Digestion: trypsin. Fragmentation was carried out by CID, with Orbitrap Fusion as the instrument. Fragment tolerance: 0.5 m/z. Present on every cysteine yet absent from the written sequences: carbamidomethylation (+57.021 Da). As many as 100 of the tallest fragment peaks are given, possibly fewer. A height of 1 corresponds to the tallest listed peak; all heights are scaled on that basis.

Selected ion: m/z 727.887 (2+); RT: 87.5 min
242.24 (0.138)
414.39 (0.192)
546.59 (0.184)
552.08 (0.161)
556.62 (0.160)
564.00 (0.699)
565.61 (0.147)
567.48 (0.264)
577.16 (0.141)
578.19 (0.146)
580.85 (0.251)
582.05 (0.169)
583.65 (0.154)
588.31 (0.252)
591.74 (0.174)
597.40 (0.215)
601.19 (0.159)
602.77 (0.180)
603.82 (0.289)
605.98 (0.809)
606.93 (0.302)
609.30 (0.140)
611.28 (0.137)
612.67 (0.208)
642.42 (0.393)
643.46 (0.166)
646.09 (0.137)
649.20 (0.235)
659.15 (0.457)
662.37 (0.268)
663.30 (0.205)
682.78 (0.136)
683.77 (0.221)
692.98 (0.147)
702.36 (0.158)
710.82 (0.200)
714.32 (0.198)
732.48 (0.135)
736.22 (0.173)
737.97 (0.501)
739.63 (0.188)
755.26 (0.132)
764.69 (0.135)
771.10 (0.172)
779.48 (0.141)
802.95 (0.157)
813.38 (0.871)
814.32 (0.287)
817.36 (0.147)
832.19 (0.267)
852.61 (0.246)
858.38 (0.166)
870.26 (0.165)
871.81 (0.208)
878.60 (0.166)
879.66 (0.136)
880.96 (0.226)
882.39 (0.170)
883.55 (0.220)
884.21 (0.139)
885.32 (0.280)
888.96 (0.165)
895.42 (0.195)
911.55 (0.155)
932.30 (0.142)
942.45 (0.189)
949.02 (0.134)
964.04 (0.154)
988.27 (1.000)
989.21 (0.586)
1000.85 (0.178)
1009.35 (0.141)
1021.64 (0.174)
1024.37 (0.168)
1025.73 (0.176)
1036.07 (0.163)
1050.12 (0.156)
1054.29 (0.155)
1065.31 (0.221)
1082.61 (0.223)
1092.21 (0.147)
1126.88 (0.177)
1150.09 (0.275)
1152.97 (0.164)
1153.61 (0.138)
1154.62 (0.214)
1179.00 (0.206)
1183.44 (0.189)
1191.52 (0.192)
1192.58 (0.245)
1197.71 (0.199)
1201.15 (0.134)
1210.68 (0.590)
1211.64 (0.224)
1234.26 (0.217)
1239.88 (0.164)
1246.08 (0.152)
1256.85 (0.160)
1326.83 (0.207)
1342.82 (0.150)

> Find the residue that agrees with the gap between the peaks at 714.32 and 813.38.
That is a gap of 99.06, so it matches valine (V) (residue mass 99.07).

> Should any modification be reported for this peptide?
No reportable modification.

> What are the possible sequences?
1. IMRPTDVPDQGLL [98%]

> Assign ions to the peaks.
  605.98 y11++ or b11++
  642.42 y6
  643.46 y6 isotope
  714.32 b6
  813.38 b7
  814.32 b7 isotope
  1153.61 b10
  1210.68 y11
  1211.64 y11 isotope

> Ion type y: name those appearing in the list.
y6 and y11.